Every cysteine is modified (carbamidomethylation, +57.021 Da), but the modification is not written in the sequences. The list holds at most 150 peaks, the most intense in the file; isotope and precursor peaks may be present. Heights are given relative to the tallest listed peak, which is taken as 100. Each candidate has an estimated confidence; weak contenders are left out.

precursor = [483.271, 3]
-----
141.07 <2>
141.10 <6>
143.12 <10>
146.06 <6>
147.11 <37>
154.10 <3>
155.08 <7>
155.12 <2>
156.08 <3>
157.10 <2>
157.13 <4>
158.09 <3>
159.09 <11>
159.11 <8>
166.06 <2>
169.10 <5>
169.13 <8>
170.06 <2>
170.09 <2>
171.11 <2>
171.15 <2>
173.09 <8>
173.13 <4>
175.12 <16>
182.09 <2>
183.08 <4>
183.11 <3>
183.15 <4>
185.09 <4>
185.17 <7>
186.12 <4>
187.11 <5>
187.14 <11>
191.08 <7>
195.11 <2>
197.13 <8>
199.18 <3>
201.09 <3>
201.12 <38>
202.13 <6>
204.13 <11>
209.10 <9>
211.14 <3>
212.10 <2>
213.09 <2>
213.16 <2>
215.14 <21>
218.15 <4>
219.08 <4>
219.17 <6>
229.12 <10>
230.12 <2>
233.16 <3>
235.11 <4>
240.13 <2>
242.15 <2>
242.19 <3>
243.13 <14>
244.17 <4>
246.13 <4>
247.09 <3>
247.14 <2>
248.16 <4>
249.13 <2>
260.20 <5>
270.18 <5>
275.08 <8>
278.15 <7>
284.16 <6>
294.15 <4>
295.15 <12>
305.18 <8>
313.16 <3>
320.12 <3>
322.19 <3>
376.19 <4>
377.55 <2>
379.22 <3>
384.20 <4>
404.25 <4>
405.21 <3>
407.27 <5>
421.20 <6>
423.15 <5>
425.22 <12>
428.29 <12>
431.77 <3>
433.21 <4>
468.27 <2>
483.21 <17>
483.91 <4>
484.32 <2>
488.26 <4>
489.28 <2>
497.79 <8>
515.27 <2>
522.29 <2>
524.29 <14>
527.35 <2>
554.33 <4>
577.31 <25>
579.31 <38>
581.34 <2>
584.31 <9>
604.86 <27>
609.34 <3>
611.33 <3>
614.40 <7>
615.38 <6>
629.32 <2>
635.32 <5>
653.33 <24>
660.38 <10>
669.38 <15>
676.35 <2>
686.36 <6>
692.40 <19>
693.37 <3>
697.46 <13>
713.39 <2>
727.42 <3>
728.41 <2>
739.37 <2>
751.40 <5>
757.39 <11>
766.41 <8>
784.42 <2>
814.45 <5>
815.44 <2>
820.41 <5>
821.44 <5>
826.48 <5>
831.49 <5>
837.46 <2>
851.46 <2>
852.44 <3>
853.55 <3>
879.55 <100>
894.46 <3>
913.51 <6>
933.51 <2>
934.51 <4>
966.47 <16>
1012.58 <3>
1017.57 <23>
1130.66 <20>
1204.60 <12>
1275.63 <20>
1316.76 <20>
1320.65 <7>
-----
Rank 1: unidentified

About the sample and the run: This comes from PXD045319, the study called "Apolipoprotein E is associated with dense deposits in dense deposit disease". Sample source (organism): Homo sapiens. Sample conditions: material: laser-microdissected glomeruli (FFPE kidney biopsy); clinical group: dense deposit disease. The peptides result from digestion with trypsin.